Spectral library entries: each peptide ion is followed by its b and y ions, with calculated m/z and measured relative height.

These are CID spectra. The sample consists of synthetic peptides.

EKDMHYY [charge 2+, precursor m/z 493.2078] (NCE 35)
182.081 76 y1
258.145 8 b2
307.126 3 y4(2+)
321.139 6 b5(2+)
345.145 89 y2
364.639 7 y5(2+)
373.172 19 b3
402.671 89 b6(2+)
428.687 37 y6(2+)
482.203 25 y3
504.212 5 b4
613.244 61 y4
641.271 82 b5
728.271 100 y5
804.334 54 b6
856.366 4 y6

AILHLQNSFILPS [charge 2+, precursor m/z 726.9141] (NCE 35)
316.187 14 y3
429.271 1 y4
512.782 2 b9(2+)
569.324 22 b10(2+)
576.339 1 y5
625.866 19 b11(2+)
663.371 1 y6
674.393 11 b12(2+)
676.414 2 b6
790.457 1 b7
877.489 2 b8
1024.557 6 b9
1137.641 31 b10
1250.726 100 b11

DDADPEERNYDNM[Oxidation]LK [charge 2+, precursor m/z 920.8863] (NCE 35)
457.208 6 y7(2+)
521.275 14 y4
599.780 5 y9(2+)
643.221 1 b6
712.827 100 y11(2+)
770.341 1 y12(2+)
772.263 2 b7
791.292 4 b13(2+)
805.859 28 y13(2+)
847.834 2 b14(2+)
863.373 18 y14(2+)
1069.510 3 y8
1198.552 3 y9
1205.471 2 b10
1320.497 19 b11
1434.540 1 b12
1581.576 1 b13
1694.660 1 b14

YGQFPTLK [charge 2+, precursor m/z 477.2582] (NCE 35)
147.113 4 y1
221.092 21 b2
229.652 4 y4(2+)
260.197 3 y2
349.151 38 b3
361.245 6 y3
367.216 28 y6(2+)
458.297 52 y4
496.219 16 b4
593.272 2 b5
605.366 100 y5
694.320 1 b6
733.424 38 y6
790.446 40 y7
807.404 12 b7

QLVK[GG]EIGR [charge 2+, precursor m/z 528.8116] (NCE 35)
175.119 14 y1
232.140 84 y2
237.637 1 y4(2+)
242.150 12 b2
341.218 16 b3
345.224 51 y3
356.703 2 b5(2+)
358.706 55 y5(2+)
408.240 51 y6(2+)
413.245 1 b6(2+)
441.756 1 b7(2+)
464.782 9 y7(2+)
474.267 100 y4
583.356 6 b4
712.399 4 b5
716.405 57 y5
815.473 38 y6
825.483 10 b6
882.504 6 b7
928.557 2 y7

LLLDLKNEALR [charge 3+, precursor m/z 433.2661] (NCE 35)
227.175 11 b2
422.256 12 y7(2+)
455.286 2 b4
479.769 8 y8(2+)
536.311 100 y9(2+)
592.854 5 y10(2+)

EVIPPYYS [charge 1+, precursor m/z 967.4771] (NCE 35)
529.229 2 y4
626.282 100 y5
699.371 4 b6
739.366 10 y6
862.435 19 b7

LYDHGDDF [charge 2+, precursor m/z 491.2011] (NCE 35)
166.086 34 y1
265.124 2 b4(2+)
277.155 14 b2
281.113 14 y2
293.635 1 b5(2+)
295.614 2 y5(2+)
351.148 2 b6(2+)
392.182 4 b3
396.140 2 y3
408.662 65 b7(2+)
434.659 7 y7(2+)
453.162 9 y4
529.241 5 b4
586.262 3 b5
590.221 6 y5
701.289 29 b6
705.247 64 y6
816.316 100 b7
868.311 24 y7